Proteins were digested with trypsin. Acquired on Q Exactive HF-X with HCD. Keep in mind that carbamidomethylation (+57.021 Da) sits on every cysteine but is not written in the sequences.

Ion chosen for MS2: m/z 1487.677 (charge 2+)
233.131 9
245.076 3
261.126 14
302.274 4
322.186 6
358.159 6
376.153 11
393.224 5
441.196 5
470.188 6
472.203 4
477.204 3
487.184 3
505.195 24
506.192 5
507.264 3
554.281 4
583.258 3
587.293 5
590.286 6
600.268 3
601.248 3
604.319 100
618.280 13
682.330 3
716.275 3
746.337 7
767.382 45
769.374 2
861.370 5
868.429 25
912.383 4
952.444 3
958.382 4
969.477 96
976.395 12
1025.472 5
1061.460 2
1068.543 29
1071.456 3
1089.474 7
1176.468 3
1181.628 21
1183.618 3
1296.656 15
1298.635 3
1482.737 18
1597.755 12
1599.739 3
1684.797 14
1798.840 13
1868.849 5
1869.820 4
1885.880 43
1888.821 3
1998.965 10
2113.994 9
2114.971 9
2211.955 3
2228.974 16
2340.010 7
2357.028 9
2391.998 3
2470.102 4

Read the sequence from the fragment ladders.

Converting the precursor at m/z 1487.677 (2+) to neutral mass gives 2973.339 Da.

y series (read from the C-terminus; start 19.018, water plus a proton):
y2 322.186: +303.168 = possibly F + R
y3 393.224: +71.038 = A
y4 507.264: +114.040 = N
y5 604.319: +97.055 = P
y6 767.382: +163.063 = Y
y7 868.429: +101.047 = T
y8 969.477: +101.048 = T
y9 1068.543: +99.066 = V
y10 1181.628: +113.085 = L/I
y11 1296.656: +115.028 = D
y12 1482.737: +186.081 = W
y13 1597.755: +115.018 = D
y14 1684.797: +87.042 = S
y15 1798.840: +114.043 = N
y16 1885.880: +87.040 = S
y17 1998.965: +113.085 = L/I
y18 2113.994: +115.029 = D
Step from the final y ion to the whole peptide (MH+): 860.35 = a gap, not read here

The b ions, taken from the N-terminus, build up from a proton (1.007):
b2 261.126: +260.119 = possibly L/I + M(+15.99), or P + Y
b3 376.153: +115.027 = D
b4 505.195: +129.042 = E
b5 618.280: +113.085 = L/I
b6 746.337: +128.057 = Q
b7 861.370: +115.033 = D
b8 976.395: +115.025 = D
b9 1089.474: +113.079 = L/I

So far the sequence reads [260.119]DELQDDLSNSDWDLVTTYPNA[303.168], with masses in place of the unread parts. Leu and Ile weigh the same, so both are written L.

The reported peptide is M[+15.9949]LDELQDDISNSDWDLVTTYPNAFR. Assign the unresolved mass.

260.119 Da is M[+15.9949]L, whose residues add up to 260.119.
303.168 Da is FR, whose residues add up to 303.170.
Total: 2973.334 Da calculated, 2973.339 Da from the precursor.

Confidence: 99%
Peak identities: 322.19 = y2 +FR | 393.22 = y3 +A | 507.26 = y4 +N | 604.32 = y5 +P | 767.38 = y6 +Y | 868.43 = y7 +T | 969.48 = y8 +T | 1068.54 = y9 +V | 1181.63 = y10 +L | 1296.66 = y11 +D | 1482.74 = y12 +W | 1597.76 = y13 +D | 1684.80 = y14 +S | 1798.84 = y15 +N | 1885.88 = y16 +S | 1998.97 = y17 +I | 2113.99 = y18 +D | 261.13 = b2 +M[+15.9949]L | 376.15 = b3 +D | 505.20 = b4 +E | 618.28 = b5 +L | 746.34 = b6 +Q | 861.37 = b7 +D | 976.40 = b8 +D | 1089.47 = b9 +I | 587.29 = y5-NH3 | 952.44 = y8-NH3 | 1868.85 = y16-NH3 | 441.20 = b4-CH4SO | 487.18 = b4-H2O | 554.28 = b5-CH4SO | 600.27 = b5-H2O | 958.38 = b8-H2O | 1025.47 = b9-CH4SO | 1071.46 = b9-H2O | 233.13 = a2 | 477.20 = a4 | 590.29 = a5 | 245.08 = internal DE | 358.16 = internal LDE | 472.20 = internal LQDD